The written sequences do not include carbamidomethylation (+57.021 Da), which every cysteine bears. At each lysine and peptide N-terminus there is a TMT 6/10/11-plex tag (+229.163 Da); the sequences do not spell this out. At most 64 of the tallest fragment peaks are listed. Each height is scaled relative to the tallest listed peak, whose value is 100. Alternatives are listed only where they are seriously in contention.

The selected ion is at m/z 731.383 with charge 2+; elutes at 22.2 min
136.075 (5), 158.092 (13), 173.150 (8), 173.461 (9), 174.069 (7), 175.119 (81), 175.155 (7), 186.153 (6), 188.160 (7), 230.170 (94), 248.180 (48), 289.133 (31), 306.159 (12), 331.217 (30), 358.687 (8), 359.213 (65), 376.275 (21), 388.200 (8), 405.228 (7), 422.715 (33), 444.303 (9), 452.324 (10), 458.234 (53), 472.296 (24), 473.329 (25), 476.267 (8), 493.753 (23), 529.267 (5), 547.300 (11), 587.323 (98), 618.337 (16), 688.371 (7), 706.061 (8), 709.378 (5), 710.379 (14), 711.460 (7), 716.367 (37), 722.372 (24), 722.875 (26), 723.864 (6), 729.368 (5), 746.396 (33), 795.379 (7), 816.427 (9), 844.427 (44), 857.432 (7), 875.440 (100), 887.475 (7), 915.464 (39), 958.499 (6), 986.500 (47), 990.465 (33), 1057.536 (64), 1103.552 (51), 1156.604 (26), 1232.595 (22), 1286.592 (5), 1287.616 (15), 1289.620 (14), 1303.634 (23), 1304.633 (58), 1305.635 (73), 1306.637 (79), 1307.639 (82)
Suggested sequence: ELDEQAAAVMR, confident
Modified residues: only the fixed ones
Formula: C58[13C]4H105N16[15N]O21S
Intensity explained: 60%
Bond coverage: 10 of 10
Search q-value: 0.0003
Measured neutral mass: 1460.751 Da
Stretches of unproven order: none
Ions assigned: y8 = 875.44; b3 = 587.32; whole tag = 230.17; y1 = 175.12; b1 = 359.21; b8 = 1057.54; y10 = 1103.55; b7 = 986.50; b5 = 844.43; b6 = 915.46; b4 = 716.37; y9 = 990.47; y7 = 746.40; y2-NH3 = 289.13; a1 = 331.22; parent-NH3(2+) = 722.88; b9 = 1156.60; b2 = 472.30; parent-H2O(2+) = 722.37; y6 = 618.34; y1-NH3 = 158.09; y2 = 306.16; y5 = 547.30; a5 = 816.43; a2 = 444.30; y3-NH3 = 388.20; y4 = 476.27; y8-H2O = 857.43; y3 = 405.23; a4 = 688.37; a7 = 958.50; y7-NH3 = 729.37

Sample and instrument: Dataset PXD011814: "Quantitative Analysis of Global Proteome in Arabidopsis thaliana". The sample was taken from Arabidopsis thaliana. Sample details: material: seedling. Proteins were proteolysed with trypsin. Setup: Q Exactive, HCD.